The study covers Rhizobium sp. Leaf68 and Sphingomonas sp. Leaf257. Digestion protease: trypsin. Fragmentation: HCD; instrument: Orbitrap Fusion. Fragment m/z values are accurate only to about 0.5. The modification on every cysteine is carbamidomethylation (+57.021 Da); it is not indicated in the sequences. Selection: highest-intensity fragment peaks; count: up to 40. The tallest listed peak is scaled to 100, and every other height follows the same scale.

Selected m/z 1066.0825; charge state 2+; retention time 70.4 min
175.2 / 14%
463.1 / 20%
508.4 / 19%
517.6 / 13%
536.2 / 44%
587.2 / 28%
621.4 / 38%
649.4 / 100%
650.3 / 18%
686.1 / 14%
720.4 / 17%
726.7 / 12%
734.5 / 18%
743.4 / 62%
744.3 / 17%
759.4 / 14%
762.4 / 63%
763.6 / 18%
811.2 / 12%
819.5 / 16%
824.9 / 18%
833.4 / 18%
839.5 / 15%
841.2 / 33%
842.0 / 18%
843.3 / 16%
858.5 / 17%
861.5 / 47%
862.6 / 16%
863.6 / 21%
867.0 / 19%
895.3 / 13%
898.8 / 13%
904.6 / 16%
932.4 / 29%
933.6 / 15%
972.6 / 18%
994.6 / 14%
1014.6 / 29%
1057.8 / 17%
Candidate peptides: {"LGEVHLIVAGQGVDGVAQAAAR": "99%"}
Formula: C92H155N29O29
Precursor error: -1.9 ppm
Intensity explained: 65%
Backbone bonds with an ion: 11 of 21
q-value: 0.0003
Observed mass: 2130.150 Da
Residues whose order the peaks leave open: L1-V4, G10-Q11, G12-V13, G15-V16, A17-A21
Fragment matches: y1 (175.2), b5 (536.2), y6 (587.2), a6 (621.4), b6 (649.4), b6 isotope (650.3), a7 (734.5), y8 (743.4), y8 isotope (744.3), b7 (762.4), a8 (833.4), b8-18 (843.3), y9 (858.5), b8 (861.5), b8 isotope (862.6), y18^2+ (867.0), a9 (904.6), b9 (932.4), b9 isotope (933.6), y11 (1014.6)